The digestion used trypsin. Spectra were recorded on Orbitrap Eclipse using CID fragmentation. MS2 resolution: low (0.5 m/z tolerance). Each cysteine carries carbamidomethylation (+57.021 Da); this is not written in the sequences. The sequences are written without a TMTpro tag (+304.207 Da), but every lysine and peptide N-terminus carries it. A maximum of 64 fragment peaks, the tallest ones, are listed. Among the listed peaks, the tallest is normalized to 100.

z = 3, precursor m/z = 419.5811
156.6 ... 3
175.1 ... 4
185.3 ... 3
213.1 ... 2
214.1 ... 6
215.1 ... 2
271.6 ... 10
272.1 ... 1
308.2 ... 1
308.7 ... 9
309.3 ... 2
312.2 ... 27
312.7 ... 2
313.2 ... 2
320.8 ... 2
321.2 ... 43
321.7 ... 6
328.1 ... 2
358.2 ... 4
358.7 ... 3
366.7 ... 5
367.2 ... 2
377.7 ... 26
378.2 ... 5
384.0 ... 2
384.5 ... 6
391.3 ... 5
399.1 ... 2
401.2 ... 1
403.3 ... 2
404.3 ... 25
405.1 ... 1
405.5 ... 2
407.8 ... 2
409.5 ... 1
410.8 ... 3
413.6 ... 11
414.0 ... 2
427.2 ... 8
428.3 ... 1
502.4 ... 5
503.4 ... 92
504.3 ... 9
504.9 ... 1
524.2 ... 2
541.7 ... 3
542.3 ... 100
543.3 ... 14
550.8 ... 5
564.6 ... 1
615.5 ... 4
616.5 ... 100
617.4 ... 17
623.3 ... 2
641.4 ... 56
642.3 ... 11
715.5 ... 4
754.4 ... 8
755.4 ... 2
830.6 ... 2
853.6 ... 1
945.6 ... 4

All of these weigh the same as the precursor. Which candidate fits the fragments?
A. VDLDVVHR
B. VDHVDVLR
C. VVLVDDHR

C. Ion matches (b and y): 10 for A, 8 for B and 19 for C.

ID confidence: 99%
Interpreted peaks:
mz,ion
616.5,b3
542.3,y4
503.4,b2
641.4,y5
321.2,y5(2+)
312.2,y2
377.7,y6(2+)
404.3,b1
617.4,b3 iso1
543.3,y4 iso1
413.6,prec-H2O(3+)
642.3,y5 iso1
271.6,y4(2+)
308.7,b3(2+)
504.3,b2 iso1
754.4,y6
945.6,b6
358.2,b4(2+)
175.1,y1
715.5,b4
755.4,y6 iso1
830.6,b5
405.1,b1 iso1